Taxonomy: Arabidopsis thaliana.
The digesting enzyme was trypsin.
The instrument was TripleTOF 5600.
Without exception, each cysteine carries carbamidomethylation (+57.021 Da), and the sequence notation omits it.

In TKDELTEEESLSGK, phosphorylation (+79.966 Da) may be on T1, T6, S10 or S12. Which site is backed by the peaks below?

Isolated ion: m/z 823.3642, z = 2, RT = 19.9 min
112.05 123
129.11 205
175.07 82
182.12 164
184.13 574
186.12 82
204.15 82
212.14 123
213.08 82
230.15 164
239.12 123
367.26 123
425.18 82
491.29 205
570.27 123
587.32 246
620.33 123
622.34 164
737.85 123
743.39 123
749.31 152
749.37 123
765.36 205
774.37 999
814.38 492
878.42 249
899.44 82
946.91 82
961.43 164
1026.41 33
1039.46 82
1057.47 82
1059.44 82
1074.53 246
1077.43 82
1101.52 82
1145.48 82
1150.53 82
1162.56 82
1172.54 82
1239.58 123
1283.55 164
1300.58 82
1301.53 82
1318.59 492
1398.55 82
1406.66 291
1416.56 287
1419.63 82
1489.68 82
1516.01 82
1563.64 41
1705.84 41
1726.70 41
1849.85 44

Site = T6; peptide = TKDELT(ph)EEESLSGK. T6 accounts for y5 at 491.29, y7 at 749.37 and y8 at 878.42, which S10 cannot do. T6, not T1, is consistent with b2 at 230.15, b5 at 587.32 and y12 at 1416.56. y5 at 491.29, y7 at 749.37 and y8 at 878.42 can be matched with the modification on T6, but not with it on S12.

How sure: 99%
Labelled peaks:
491.29 → y5
620.33 → y6 +E
749.37 → y7 +E
878.42 → y8 +E
1059.44 → y9 +T(ph)
1172.54 → y10 +L
1301.53 → y11 +E
1416.56 → y12 +D
230.15 → b2 +TK
587.32 → b5 +DEL
1026.41 → b8 +T(ph)EE
186.12 → y2-18
1074.53 → y10-98
1283.55 → y11-18
1318.59 → y12-98
1398.55 → y12-18
212.14 → b2-18
570.27 → b5-17
1057.47 → b9-98
774.37 → precursor-98^2
814.38 → precursor-18^2